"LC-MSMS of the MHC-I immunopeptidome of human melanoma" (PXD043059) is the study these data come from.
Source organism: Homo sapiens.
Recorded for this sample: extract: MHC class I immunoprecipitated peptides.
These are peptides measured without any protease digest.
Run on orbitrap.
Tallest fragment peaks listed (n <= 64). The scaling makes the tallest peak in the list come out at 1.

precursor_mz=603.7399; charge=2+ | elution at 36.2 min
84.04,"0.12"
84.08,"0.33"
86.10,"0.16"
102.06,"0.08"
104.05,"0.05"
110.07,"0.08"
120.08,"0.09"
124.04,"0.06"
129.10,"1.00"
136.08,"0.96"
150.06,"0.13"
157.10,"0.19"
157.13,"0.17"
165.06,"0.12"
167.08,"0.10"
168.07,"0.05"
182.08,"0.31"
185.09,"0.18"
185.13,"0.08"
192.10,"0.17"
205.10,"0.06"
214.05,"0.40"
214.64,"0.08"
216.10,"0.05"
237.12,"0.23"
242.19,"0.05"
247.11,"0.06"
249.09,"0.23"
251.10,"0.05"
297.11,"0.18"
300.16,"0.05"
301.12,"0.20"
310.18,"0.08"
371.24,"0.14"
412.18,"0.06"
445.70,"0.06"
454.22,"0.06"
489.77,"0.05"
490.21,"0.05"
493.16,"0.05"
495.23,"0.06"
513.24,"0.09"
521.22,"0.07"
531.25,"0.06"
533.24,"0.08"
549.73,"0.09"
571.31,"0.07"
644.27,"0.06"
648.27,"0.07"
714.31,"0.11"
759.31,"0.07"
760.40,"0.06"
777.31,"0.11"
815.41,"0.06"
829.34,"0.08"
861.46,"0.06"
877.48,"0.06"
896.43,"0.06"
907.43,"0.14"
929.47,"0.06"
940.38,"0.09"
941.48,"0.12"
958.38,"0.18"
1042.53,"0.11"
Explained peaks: 182.08 (y1); 297.11 (y2); 714.31 (y6); 829.34 (y7); 958.38 (y8); 249.09 (b2); 493.16 (b4); 940.38 (y8-H2O); 185.09 (b2-CH4SO); 84.04 (immonium E-H2O); 84.08 (immonium K-NH3); 102.06 (immonium E); 104.05 (immonium M); 136.08 (immonium Y)
Proposed peptide: TM(ox)EDGKTMDY
Probability correct: 0.99
Alternative assignments: -
Mods: oxidation on M2; Formula: C48H75N11O21S2; Error: +6.0 ppm; Matched intensity: 34%; Bonds covered: 5 of 9; Source protein: DNA-directed RNA polymerase III subunit RPC3 (POLR3C, Q9BUI4); Protein positions: 132-141; Protein's organism: Homo sapiens; Precursor neutral mass: 1205.465 Da